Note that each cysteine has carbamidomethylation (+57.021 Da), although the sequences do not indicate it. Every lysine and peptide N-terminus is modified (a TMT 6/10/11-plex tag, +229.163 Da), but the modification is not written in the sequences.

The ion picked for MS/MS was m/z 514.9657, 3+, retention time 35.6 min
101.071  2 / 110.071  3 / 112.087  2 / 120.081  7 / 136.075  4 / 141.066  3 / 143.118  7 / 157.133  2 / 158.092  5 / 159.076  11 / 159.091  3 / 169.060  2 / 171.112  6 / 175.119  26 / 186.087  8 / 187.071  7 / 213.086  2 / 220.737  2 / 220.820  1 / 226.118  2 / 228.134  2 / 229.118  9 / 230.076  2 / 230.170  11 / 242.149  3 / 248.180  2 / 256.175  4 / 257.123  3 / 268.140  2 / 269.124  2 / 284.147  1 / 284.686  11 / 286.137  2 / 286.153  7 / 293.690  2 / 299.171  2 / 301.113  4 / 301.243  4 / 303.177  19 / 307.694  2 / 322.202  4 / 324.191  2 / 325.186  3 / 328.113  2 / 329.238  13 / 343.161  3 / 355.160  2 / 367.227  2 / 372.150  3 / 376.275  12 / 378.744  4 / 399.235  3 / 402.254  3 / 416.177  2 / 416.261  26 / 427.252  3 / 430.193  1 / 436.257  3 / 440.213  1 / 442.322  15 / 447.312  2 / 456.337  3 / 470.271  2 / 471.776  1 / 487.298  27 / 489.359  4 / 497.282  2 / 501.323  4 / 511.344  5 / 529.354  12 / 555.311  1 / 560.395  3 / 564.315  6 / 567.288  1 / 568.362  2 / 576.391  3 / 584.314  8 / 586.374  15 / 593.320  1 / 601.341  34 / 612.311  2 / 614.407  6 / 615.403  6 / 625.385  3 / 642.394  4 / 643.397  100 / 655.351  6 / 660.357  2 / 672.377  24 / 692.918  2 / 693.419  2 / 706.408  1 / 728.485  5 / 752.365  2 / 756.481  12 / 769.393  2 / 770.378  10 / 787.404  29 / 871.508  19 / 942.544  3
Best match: VLSGGLDANALQR
Assignment confidence: 99%
Next best: n/a
Formula: C63[13C]4H116N19[15N]O21
Error: +1.6 ppm
Share of listed intensity explained: 77%
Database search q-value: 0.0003
From protein: Transcription termination factor Rho (rho, A0A6P1ZIF2)
Measured neutral mass: 1541.875 Da
Residues the ladder does not order: none
Fragment assignments: 101.071 (immonium Q), 112.087 (immonium R-17), 143.118 (int. GL-28), 158.092 (y1-17), 159.076 (int. DA-28), 171.112 (int. GL), 175.119 (y1), 186.087 (int. AN), 187.071 (int. DA), 228.134 (int. GGL), 229.118 (int. LD), 230.170 (tag ion), 242.149 (int. LQ), 257.123 (int. ANA), 286.137 (int. GLD), 286.153 (y2-17), 299.171 (int. NAL), 301.113 (int. DAN), 301.243 (a1), 303.177 (y2), 329.238 (b1), 343.161 (int. GGLD), 372.150 (int. DANA), 399.235 (y3-17), 416.261 (y3), 442.322 (b2), 470.271 (y4-17), 487.298 (y4), 511.344 (b3-18), 529.354 (b3), 568.362 (b4-18), 584.314 (y5-17), 586.374 (b4), 601.341 (y5), 615.403 (a5), 625.385 (b5-18), 643.397 (b5), 655.351 (y6-17), 672.377 (y6), 728.485 (a6), 756.481 (b6), 769.393 (y7-18), 770.378 (y7-17), 787.404 (y7), 871.508 (b7), 942.544 (b8)

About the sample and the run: Sample species: Oceanidesulfovibrio marinus. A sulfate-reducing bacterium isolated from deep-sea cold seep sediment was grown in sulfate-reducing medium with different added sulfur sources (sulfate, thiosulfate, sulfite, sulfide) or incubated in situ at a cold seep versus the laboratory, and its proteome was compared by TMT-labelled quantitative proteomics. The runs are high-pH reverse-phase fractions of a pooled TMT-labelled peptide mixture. Sample conditions: run type: fraction series; strain: CS1; material: cells. The proteins had been digested by trypsin. Mass spectrometer Q Exactive Plus, fragmentation HCD.